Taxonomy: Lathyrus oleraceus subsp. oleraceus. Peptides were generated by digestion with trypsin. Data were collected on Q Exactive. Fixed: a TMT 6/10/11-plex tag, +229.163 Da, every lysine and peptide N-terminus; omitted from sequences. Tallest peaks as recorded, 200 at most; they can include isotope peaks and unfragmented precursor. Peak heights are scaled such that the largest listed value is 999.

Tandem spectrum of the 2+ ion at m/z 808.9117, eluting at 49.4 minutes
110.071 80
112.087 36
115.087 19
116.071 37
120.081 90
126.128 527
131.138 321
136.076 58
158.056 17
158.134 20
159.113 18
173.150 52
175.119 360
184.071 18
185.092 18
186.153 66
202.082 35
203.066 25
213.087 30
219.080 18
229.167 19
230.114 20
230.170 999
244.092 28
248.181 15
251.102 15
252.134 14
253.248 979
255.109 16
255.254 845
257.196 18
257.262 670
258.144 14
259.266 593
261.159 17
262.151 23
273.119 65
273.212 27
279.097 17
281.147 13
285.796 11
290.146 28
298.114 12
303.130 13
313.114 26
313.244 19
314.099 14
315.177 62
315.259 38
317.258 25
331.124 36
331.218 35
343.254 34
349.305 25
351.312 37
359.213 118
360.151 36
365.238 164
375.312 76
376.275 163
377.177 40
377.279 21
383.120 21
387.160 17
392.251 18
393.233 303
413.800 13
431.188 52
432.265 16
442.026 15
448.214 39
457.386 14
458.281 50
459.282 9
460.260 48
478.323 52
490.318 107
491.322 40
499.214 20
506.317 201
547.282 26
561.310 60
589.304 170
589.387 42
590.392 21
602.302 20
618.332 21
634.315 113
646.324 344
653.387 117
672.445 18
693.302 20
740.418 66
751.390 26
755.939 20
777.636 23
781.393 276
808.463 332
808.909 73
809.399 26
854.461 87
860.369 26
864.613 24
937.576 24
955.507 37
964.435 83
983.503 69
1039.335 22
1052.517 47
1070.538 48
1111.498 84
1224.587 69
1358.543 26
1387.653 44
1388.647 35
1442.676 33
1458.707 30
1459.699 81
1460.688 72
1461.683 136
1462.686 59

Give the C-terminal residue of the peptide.
Arginine (R).

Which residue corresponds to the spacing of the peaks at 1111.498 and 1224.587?
Observed 113.089, residue mass 113.084, matched to leucine or isoleucine (L/I).

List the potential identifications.
YLFSNESVASDR
Match confidence: 99%
Other contenders: none close

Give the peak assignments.
* 230.170 = intact tag
* 126.128 = reporter
* 175.119 = y_1
* 131.138 = reporter
* 393.233 = b_1
* 506.317 = b_2
* 365.238 = a_1
* 653.387 = b_3
* 634.315 = y_6
* 120.081 = F immonium
* 854.461 = b_5
* 1111.498 = y_10
* 964.435 = y_9
* 808.909 = parent^2+
* 983.503 = b_6
* 1224.587 = y_11
* 740.418 = b_4
* 273.119 = y_2-NH3
* 136.076 = Y immonium
* 478.323 = a_2
* 431.188 = y_4-NH3
* 1070.538 = b_7
* 1052.517 = b_7-H2O
* 377.177 = y_3
* 448.214 = y_4
* 955.507 = a_6
* 112.087 = R-NH3 immonium
* 331.124 = internal SNE
* 360.151 = y_3-NH3
* 290.146 = y_2
* 313.114 = internal SNE-H2O
* 547.282 = y_5
* 860.369 = y_8-NH3
* 258.144 = internal SVA

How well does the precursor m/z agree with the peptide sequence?
The m/z should be 808.9095 in theory, so the error is +2.7 ppm.